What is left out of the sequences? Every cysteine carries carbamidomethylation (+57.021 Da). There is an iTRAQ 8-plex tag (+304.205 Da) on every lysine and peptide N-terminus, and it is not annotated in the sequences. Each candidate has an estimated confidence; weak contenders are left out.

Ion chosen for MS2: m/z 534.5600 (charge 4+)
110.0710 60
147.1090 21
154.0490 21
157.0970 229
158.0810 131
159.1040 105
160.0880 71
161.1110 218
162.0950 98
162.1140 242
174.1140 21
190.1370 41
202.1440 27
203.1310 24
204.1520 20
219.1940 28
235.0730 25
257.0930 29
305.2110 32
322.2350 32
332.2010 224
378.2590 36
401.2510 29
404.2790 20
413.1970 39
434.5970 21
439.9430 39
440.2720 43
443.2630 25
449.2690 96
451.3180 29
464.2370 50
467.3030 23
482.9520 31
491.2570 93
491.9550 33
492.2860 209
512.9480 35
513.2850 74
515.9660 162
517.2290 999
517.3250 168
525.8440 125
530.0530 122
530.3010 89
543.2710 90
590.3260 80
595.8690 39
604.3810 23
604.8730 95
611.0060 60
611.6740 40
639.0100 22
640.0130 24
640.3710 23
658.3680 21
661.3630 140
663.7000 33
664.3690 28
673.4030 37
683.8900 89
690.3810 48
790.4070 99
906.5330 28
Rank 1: VKVDGTHEAVQSTR
Estimated confidence: very likely
Alternative assignments: none
Calculated monoisotopic mass: 2134.1956 Da; Share of listed intensity explained: 34%; Bond coverage: 7 of 13; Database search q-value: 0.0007; Source protein: Prolyl 4-hydroxylase alpha subunit (PTTT1_LOCUS35464, A0A8J9SBU9); Residues: 137-150; Organism: Phaeodactylum tricornutum; Observed mass: 2134.211 Da
Fragment matches:
110.0710 60 immonium H
147.1090 21 none
154.0490 21 none
157.0970 229 none
158.0810 131 none
159.1040 105 none
160.0880 71 none
161.1110 218 none
162.0950 98 none
162.1140 242 none
174.1140 21 none
190.1370 41 none
202.1440 27 none
203.1310 24 none
204.1520 20 none
219.1940 28 none
235.0730 25 none
257.0930 29 none
305.2110 32 whole tag
322.2350 32 none
332.2010 224 none
378.2590 36 none
401.2510 29 none
404.2790 20 b1
413.1970 39 none
434.5970 21 none
439.9430 39 none
440.2720 43 none
443.2630 25 none
449.2690 96 b7³⁺
451.3180 29 none
464.2370 50 y8²⁺
467.3030 23 none
482.9520 31 none
491.2570 93 y4
491.9550 33 none
492.2860 209 b8³⁺
512.9480 35 none
513.2850 74 none
515.9660 162 b9³⁺
517.2290 999 none
517.3250 168 b4-NH3²⁺
525.8440 125 b4²⁺
530.0530 122 precursor-H2O⁴⁺
530.3010 89 precursor-NH3⁴⁺
543.2710 90 y10²⁺
590.3260 80 y5
595.8690 39 b6-H2O²⁺
604.3810 23 none
604.8730 95 b6²⁺
611.0060 60 none
611.6740 40 none
639.0100 22 none
640.0130 24 none
640.3710 23 none
658.3680 21 none
661.3630 140 y6
663.7000 33 none
664.3690 28 none
673.4030 37 b7²⁺
683.8900 89 none
690.3810 48 none
790.4070 99 y7
906.5330 28 none

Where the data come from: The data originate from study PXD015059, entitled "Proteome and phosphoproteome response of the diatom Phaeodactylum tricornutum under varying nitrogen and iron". Taxonomy: Phaeodactylum tricornutum. Sample details: material: cells. Proteins were proteolysed with trypsin. Measured on LTQ Orbitrap Velos.